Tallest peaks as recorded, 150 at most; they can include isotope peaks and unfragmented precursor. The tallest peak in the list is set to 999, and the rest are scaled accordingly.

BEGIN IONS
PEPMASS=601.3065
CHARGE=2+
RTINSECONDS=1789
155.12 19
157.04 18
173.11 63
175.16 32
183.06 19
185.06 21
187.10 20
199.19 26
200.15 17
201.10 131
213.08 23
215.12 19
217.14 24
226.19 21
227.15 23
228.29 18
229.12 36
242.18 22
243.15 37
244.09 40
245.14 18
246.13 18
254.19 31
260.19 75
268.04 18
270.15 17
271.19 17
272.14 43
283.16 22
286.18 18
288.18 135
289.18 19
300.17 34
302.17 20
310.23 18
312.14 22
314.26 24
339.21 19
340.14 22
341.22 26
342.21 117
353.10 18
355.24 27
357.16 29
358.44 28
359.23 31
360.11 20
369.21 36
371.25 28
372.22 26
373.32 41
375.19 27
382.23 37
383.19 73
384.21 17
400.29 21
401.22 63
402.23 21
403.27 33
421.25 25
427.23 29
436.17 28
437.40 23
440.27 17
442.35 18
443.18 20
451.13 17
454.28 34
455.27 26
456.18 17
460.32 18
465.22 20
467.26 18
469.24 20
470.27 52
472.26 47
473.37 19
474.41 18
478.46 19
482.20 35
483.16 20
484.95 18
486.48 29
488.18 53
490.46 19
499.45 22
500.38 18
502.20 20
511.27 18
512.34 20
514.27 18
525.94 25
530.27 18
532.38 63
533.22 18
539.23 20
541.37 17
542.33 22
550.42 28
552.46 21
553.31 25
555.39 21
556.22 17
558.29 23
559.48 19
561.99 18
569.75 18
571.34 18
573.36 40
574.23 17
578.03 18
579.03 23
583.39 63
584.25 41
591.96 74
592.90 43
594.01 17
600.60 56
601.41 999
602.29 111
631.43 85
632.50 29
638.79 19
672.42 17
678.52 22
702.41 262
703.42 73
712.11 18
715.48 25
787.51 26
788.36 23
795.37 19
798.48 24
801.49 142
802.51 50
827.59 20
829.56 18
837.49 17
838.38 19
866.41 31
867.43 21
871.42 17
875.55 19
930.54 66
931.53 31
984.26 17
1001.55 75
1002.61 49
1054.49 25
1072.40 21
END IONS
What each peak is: y1 at 175.16; y2 at 288.18; y3 at 403.27; y4 at 532.38; y5 at 631.43; y6 at 702.41; y7 at 801.49; y8 at 930.54; y9 at 1001.55; b2 at 201.10; b3 at 272.14; b4 at 401.22; b6 at 571.34; y4-18 at 514.27; b2-18 at 183.06; b3-18 at 254.19; b4-18 at 383.19; b6-18 at 553.31; a2 at 173.11; a3 at 244.09; b4-18+i at 384.21; b4+i at 402.23; y4+i at 533.22; y5+i at 632.50; y6+i at 703.42; y7+i at 802.51; y8+i at 931.53; y9+i at 1002.61
Peptide: EAAEVAVEDIR, probability 99%
Formula: C50H84N14O20 | Calculated monoisotopic mass: 1200.5986 Da | Share of listed intensity explained: 29%

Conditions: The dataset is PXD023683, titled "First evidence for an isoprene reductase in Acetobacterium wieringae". Sample conditions: organism: enrichment culture (Acetobacterium wieringae and Comamonas sp.); material: cells; medium: H2/bicarbonate minimal medium; treatment: no isoprene; time: 10 days. Proteins were cut into peptides with trypsin. Fragmentation was carried out by HCD, with Orbitrap Fusion Lumos as the instrument. The fragment scans are low resolution (about ±0.5 m/z).